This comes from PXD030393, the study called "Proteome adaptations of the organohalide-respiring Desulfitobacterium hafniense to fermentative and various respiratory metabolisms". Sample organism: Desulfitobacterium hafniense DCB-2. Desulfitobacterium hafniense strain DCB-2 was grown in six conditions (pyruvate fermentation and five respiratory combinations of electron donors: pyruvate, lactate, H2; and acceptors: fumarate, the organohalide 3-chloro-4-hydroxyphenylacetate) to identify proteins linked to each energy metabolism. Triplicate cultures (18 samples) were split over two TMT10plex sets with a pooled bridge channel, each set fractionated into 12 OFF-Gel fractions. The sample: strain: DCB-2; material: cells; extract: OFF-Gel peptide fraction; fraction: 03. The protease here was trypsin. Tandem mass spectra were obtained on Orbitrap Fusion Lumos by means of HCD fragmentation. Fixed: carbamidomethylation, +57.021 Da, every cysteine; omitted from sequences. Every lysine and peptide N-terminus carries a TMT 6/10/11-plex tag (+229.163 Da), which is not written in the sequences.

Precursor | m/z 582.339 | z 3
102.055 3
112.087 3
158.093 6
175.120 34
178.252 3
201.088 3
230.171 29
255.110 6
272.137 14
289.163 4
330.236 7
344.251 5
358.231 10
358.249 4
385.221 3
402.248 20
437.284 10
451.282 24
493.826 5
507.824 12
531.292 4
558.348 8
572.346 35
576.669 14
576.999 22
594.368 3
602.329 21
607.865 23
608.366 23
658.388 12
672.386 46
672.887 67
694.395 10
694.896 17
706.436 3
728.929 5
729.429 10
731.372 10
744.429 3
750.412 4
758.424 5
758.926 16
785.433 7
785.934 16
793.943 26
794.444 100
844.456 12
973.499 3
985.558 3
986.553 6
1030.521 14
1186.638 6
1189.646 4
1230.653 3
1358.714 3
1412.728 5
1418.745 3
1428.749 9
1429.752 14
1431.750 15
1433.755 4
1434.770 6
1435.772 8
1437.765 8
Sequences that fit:
1. QKGELEAEINR - 0.99
PTMs: only the fixed ones
Chemical formula: C69[13C]8H131N19[15N]2O24
Matched intensity: 59%
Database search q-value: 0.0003
Taxon: Desulfitobacterium hafniense
Peak identities: [(175.12, "y1"), (289.16, "y2"), (402.25, "y3"), (531.29, "y4"), (602.33, "y5"), (731.37, "y6"), (844.46, "y7"), (973.50, "y8"), (1030.52, "y9"), (694.40, "y10^2"), (358.23, "b1"), (358.25, "b2^2"), (451.28, "b4^2"), (507.82, "b5^2"), (572.35, "b6^2"), (607.87, "b7^2"), (672.39, "b8^2"), (728.93, "b9^2"), (158.09, "y1-NH3"), (272.14, "y2-NH3"), (385.22, "y3-NH3"), (330.24, "a1"), (576.67, "prec-NH3^3"), (201.09, "internal EA"), (102.06, "E immonium"), (112.09, "R-NH3 immonium"), (230.17, "tag ion"), (577.00, "prec-NH3^3 iso1"), (608.37, "b7^2 iso1"), (672.89, "b8^2 iso1"), (694.90, "y10^2 iso1")]